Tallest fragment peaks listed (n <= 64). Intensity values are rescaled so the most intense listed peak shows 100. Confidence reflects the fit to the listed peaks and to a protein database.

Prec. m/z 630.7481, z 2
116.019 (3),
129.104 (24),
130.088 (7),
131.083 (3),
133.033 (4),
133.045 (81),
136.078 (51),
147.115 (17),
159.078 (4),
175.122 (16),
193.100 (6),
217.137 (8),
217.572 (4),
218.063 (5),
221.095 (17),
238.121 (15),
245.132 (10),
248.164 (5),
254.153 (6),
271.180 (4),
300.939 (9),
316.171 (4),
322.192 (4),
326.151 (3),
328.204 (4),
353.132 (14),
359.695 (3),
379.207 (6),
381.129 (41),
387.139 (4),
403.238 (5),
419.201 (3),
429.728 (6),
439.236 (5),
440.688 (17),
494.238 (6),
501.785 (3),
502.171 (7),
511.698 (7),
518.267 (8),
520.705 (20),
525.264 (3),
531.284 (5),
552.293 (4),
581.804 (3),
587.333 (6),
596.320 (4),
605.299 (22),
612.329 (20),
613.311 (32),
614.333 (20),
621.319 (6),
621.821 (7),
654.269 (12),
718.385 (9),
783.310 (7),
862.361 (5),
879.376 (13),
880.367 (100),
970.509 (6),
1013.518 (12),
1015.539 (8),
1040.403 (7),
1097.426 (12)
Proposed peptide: YGC(cam)PQ(deam)C(cam)DMTK - 0.99
Precursor error: +15.5 ppm
Backbone bonds with an ion: 9 of 9
Protein: NrdH-redoxin (BTBSAS_210026, A0A1D2L9A2)
Organism: Brochothrix thermosphacta
Observed mass: 1259.482 Da
Stretches of unproven order: none
Interpreted peaks:
y1	147.115
y2	248.164
y3	379.207
y4	494.238
y5	654.269
y6	783.310
y7	880.367
y7^2	440.688
y8	1040.403
y8^2	520.705
y9	1097.426
b2	221.095
b3	381.129
y1-H2O	129.104
y1-NH3	130.088
y7-H2O	862.361
y8-H2O^2	511.698
a2	193.100
a3	353.132
internal GC(cam)	218.063
internal C(cam)PQ(deam)	387.139
internal PQ(deam)C(cam)D	502.171
Imm-C(cam)	133.045
Imm-Y	136.078

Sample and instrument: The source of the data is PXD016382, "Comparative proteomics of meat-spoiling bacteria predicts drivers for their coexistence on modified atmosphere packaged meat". Digested with trypsin. MS2 spectra: HCD, acquired on Q Exactive HF-X.